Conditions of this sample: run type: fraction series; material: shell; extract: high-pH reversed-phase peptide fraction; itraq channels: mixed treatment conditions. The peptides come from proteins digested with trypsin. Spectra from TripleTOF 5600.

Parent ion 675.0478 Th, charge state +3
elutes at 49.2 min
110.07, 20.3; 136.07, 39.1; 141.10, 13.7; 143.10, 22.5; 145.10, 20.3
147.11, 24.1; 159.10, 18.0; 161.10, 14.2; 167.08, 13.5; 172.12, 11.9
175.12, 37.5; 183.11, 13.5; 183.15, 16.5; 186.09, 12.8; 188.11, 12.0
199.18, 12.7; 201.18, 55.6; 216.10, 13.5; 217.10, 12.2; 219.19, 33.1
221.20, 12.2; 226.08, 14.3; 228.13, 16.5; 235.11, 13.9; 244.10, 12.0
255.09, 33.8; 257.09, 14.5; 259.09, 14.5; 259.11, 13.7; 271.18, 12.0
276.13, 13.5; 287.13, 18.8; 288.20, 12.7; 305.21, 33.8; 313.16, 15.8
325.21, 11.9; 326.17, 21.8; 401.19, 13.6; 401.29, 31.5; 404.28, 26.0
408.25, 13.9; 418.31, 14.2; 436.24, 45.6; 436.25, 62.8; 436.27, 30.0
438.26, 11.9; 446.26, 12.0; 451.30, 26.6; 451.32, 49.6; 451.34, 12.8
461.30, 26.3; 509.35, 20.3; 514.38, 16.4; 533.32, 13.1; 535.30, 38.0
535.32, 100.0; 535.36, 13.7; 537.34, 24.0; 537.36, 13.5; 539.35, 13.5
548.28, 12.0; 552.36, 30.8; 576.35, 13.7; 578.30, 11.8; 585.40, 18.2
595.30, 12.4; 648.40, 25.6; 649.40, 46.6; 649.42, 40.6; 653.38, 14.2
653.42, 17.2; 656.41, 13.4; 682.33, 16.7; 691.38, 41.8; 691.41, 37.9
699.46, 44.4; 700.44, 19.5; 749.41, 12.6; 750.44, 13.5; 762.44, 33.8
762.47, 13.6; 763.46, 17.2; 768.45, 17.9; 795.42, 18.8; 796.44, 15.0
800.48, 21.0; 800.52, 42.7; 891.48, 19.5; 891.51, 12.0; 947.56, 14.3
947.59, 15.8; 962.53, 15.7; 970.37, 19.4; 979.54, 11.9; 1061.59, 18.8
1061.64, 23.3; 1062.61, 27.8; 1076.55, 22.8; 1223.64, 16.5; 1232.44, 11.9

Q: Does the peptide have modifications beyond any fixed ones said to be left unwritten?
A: Yep: an iTRAQ 8-plex tag on the N-terminus.

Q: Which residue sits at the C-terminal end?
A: That is arginine (R).

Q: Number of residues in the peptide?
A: The peptide has 15 residues.

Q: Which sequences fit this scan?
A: (itraq8)-MVLNEANFTNAILLR (prob. 99%)

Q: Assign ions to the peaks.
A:
175.12  y1+
271.18  y2-NH3+
287.13  int(TNA)
288.20  y2+
305.21  tag ion
401.29  y3+
408.25  a1+
436.25  b1+
535.32  b2+
585.40  y5+
648.40  b3+
699.46  y6+
762.44  b4+
800.48  y7+
891.48  b5+
947.56  y8+
962.53  b6+
1061.59  y9+
1076.55  b7+
1223.64  b8+